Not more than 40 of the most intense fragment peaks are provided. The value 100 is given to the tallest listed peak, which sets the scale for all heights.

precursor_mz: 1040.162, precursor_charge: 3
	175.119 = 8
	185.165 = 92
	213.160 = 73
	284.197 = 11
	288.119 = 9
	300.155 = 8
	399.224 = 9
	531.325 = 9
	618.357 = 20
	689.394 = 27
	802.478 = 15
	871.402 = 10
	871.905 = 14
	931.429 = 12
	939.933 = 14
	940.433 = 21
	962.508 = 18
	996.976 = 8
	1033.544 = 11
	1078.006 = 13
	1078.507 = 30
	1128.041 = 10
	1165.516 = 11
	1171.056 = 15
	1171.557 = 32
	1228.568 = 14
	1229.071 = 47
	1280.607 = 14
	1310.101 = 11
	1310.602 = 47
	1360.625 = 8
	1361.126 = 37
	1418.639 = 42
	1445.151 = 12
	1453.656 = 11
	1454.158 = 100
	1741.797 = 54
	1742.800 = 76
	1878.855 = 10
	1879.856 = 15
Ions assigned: 175.12 (y1) | 185.17 (a2) | 213.16 (b2) | 284.20 (b3) | 288.12 (int ADT) | 300.16 (int LAD) | 399.22 (b4) | 531.33 (y5) | 618.36 (y6) | 689.39 (y7) | 802.48 (y8) | 871.40 (y16^2) | 871.91 (y16^2 13C) | 939.93 (y17^2) | 940.43 (y17^2 13C) | 962.51 (y9) | 1033.54 (y10) | 1078.01 (y19^2) | 1078.51 (y19^2 13C) | 1171.06 (y21^2) | 1171.56 (y21^2 13C) | 1228.57 (y22^2) | 1280.61 (y12) | 1310.10 (y23^2) | 1360.63 (y24^2) | 1445.15 (y26-NH3^2) | 1453.66 (y26^2) | 1741.80 (y16) | 1742.80 (y16 13C) | 1878.86 (y17) | 1879.86 (y17 13C)
Suggested sequence: VLADTYDSVYLHPNSYSC[Carbamidomethyl]AC[Carbamidomethyl]LASGSVLR [firm]
Mods: carbamidomethylation on C18 and carbamidomethylation on C20
Elemental formula: C135H208N36O45S2
Intensity explained: 68%
Backbone bonds with an ion: 17 of 27
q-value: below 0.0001
Protein match: Protein deacetylase HDAC6 (HDAC6, Q9UBN7)
Protein positions: 166-193
Species: Homo sapiens
Observed mass: 3117.464 Da
Order not fixed by the main ion series: V1-L2, S8-V9, Y10-L11, P13-Y16, S17-C18, G24-L27

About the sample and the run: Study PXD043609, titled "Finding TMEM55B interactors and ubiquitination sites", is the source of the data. The sample was sourced from Homo sapiens. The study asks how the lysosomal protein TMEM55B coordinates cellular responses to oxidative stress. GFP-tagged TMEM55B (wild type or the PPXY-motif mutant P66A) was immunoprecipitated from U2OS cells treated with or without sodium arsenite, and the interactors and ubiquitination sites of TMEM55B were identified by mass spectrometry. Sample details: strain: U2OS; material: cells; genotype: overexpression of TMEM55B-GFP; extract: GFP immunoprecipitation, gel bands. Proteins were cut into peptides with trypsin. Peptides were fragmented with HCD and the spectra were recorded on Orbitrap Fusion Lumos.